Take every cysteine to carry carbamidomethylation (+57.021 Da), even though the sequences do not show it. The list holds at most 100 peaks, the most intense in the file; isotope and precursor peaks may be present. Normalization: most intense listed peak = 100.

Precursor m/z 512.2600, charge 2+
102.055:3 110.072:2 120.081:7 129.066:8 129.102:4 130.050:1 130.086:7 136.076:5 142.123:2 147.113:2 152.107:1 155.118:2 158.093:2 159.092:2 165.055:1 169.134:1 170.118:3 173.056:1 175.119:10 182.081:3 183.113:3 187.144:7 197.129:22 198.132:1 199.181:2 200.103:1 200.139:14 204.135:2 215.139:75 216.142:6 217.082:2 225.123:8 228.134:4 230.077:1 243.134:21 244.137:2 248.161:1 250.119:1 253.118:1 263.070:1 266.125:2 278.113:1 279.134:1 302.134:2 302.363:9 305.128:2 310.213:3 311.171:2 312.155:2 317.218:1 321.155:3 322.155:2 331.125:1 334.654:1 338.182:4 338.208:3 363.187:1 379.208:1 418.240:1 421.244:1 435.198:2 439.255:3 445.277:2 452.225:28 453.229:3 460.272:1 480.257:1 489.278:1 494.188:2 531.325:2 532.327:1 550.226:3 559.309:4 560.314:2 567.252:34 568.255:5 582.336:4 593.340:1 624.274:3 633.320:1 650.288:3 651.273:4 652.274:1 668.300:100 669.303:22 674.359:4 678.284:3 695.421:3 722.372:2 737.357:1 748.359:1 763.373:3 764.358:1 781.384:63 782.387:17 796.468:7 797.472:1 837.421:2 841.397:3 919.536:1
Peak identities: y1 +R at 175.119, y2 +Y at 338.182, y3 +N at 452.225, y4 +D at 567.252, y5 +T at 668.300, y5++ at 334.654, y6 +I at 781.384, b2 +EI at 243.134, y1-NH3 at 158.093, y2-NH3 at 321.155, y3-NH3 at 435.198, y4-NH3 at 550.226, y5-H2O at 650.288, y5-NH3 at 651.273, y6-H2O at 763.373, y6-NH3 at 764.358, b2-H2O at 225.123, b3-H2O at 338.208, b4-H2O at 439.255, a1 at 102.055, a2 at 215.139, internal-TD at 217.082, internal-DN at 230.077, internal-NY-CO at 250.119, internal-NY at 278.113, internal-TDN at 331.125, internal-TDNY at 494.188, imm. Y at 136.076, a2 isotope at 216.142, b2 isotope at 244.137, y3 isotope at 453.229, y4 isotope at 568.255, y5-NH3 isotope at 652.274, y5 isotope at 669.303, y6 isotope at 782.387
Suggested sequence: EIITDNYR
Probability correct: 99%
PTMs: none; Mass error: +2.1 ppm; Bond coverage: 6 of 7; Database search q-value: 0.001; Measured neutral mass: 1022.505 Da; Order taken from the database: E1-I2

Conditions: The sample originates from Legionella pneumophila. The proteins had been digested by trypsin. Which instrument and fragmentation? Q Exactive and HCD.